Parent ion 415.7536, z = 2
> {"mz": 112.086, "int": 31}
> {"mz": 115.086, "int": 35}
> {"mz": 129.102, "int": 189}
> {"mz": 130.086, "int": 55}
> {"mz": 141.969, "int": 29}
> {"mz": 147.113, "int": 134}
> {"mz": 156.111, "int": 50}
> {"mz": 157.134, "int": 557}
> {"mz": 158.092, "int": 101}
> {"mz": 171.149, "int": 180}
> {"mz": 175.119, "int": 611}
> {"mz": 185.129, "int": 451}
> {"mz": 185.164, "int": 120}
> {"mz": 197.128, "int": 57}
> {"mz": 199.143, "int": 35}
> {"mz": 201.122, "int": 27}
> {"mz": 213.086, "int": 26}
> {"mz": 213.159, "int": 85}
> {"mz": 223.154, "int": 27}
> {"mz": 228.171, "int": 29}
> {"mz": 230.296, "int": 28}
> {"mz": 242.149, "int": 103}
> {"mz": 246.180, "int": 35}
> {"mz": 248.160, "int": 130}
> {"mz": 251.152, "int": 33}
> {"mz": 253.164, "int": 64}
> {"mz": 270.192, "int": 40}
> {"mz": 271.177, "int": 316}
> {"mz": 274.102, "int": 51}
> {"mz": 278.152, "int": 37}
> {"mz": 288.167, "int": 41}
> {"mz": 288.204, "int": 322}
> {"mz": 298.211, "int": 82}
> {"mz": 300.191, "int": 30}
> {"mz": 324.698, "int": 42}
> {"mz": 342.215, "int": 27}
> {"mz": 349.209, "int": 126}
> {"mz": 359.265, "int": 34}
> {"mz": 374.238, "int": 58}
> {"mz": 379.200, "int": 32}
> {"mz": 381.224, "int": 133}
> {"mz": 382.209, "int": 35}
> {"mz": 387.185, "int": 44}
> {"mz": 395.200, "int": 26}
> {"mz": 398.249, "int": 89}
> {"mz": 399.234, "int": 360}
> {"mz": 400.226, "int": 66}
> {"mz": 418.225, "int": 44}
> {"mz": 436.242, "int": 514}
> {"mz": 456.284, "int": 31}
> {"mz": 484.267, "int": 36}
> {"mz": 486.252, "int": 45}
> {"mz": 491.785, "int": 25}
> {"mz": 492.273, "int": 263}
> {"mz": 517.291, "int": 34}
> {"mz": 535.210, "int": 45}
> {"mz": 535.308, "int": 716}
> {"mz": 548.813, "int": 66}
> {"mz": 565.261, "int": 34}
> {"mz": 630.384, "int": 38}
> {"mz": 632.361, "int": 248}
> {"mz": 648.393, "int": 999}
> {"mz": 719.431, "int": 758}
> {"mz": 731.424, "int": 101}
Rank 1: VVGSELVK - very likely
Modified residues: none | Molecular formula: C37H67N9O12 | Calculated mass: 829.4909 Da | Precursor mass error: +2.1 ppm | Matched intensity: 11% | Backbone bonds with an ion: 5 of 7 | Protein: Proteasome-activating nucleotidase (pan, Q6LWR0) | Taxon: Methanococcus maripaludis
Annotation: y1-H2O (129.102), y1-NH3 (130.086), y1 (147.113), a2 (171.149), b2 (199.143), a3 (228.171), y2 (246.180), y3 (359.265), y6 (632.361), y7 (731.424)

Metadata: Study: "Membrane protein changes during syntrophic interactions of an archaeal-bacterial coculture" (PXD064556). Species listed for the study: Nitratidesulfovibrio vulgaris str. Hildenborough and Methanococcus maripaludis S2. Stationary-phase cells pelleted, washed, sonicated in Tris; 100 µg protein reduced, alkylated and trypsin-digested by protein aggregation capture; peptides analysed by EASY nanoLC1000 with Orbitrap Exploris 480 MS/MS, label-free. Sample details: treatment: monoculture; material: whole cells; medium: CCMA medium, anaerobic, 37 °C; time: stationary phase. Cleavage enzyme: trypsin. Fragmentation was carried out by HCD, with Orbitrap Exploris 480 as the instrument.